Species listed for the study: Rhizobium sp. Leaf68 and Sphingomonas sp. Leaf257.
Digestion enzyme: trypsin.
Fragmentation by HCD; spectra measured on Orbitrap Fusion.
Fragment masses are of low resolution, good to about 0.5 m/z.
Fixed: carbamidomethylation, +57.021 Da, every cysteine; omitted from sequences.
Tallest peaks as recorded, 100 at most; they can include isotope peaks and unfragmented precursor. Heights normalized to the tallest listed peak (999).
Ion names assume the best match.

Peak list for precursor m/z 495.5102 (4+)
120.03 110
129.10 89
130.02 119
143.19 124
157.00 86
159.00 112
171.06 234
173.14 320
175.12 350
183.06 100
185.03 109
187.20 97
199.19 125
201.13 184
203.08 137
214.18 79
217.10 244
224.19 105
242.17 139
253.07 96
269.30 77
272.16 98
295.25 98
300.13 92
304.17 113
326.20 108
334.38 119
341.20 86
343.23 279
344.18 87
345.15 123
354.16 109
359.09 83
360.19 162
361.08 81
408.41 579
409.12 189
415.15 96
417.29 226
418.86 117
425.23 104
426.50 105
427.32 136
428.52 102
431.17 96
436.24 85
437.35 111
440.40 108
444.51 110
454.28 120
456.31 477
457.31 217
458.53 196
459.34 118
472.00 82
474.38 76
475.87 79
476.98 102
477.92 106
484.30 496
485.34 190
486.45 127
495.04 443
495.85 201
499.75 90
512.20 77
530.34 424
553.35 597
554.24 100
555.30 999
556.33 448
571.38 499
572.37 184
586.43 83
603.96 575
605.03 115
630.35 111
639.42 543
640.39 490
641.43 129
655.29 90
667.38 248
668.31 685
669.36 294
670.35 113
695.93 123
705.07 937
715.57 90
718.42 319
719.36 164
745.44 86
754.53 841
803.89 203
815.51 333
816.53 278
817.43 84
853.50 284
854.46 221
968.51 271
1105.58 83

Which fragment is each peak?
y11^2 at 705.07 | y12^2 at 754.53 | y8^2 or b6-H2O at 553.35 | y9^2 at 603.96 | y10^2 at 639.42 | b6 at 571.38 | b13^3 at 484.30 | y4 at 530.34 | y1 at 175.12 | y6 at 853.50 | y7 at 968.51 | y5 at 667.38 | b2 at 171.06 | y3 at 417.29 | y13^2 at 803.89 | b6+i at 572.37 | b5-H2O at 454.28 | y5^2 at 334.38 | y2 at 304.17 | immonium W at 159.00 | b3 at 272.16 | y8 at 1105.58 | y7-H2O^2 at 475.87 | y4-H2O at 512.20

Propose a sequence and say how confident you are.
LGTTVVMATHDWHLIER
Confidence in the match: 99%

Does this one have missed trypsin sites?
The peptide contains none.

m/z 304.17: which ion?
The peak at m/z 304.17 is assigned to y2, which represents the last 2 residues (ER), charge 1+.